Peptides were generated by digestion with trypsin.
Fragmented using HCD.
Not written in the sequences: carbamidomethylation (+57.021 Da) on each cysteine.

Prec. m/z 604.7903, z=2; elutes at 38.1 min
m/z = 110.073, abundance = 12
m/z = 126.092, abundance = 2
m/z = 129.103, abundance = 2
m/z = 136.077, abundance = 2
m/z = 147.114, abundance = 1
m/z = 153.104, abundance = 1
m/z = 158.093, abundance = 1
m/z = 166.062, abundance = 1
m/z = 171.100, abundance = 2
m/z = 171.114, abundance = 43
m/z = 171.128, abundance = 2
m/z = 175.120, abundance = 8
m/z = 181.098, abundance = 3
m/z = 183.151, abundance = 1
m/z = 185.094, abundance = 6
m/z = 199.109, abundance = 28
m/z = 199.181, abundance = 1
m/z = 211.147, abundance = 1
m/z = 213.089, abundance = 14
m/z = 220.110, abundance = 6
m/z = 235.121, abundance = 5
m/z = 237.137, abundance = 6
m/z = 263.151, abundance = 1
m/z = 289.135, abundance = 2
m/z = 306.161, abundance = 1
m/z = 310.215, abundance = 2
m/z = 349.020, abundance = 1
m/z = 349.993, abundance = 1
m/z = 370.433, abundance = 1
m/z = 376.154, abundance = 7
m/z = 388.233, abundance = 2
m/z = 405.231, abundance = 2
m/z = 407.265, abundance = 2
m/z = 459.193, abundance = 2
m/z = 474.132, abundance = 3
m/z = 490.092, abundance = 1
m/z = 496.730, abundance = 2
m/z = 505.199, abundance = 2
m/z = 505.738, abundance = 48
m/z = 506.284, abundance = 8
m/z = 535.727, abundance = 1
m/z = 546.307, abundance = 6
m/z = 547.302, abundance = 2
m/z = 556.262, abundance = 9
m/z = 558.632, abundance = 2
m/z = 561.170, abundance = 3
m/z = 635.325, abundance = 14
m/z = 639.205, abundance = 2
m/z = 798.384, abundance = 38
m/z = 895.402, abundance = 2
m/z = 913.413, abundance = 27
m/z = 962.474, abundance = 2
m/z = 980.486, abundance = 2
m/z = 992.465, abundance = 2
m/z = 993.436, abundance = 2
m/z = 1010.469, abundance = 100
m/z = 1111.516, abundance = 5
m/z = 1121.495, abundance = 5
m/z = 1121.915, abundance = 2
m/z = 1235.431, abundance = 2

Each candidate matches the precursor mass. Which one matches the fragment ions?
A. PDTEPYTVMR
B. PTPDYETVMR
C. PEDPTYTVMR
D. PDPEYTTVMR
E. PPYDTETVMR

B, sequence PTPDYETVMR.

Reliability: 99%
Interpreted peaks: y1 (175.12), y2 (306.16), y3 (405.23), y4 (506.28), y5 (635.33), y6 (798.38), y7 (913.41), y8 (1010.47), y8^2 (505.74), y9 (1111.52), y9^2 (556.26), b2 (199.11), y1-NH3 (158.09), y2-NH3 (289.14), y7-H2O (895.40), y8-H2O (992.47), y8-NH3 (993.44), y8-H2O^2 (496.73), b2-H2O (181.10), a2 (171.11), int. PD-CO (185.09), int. PD (213.09), int. PDY (376.15), int. PDYE (505.20), imm(Y) (136.08)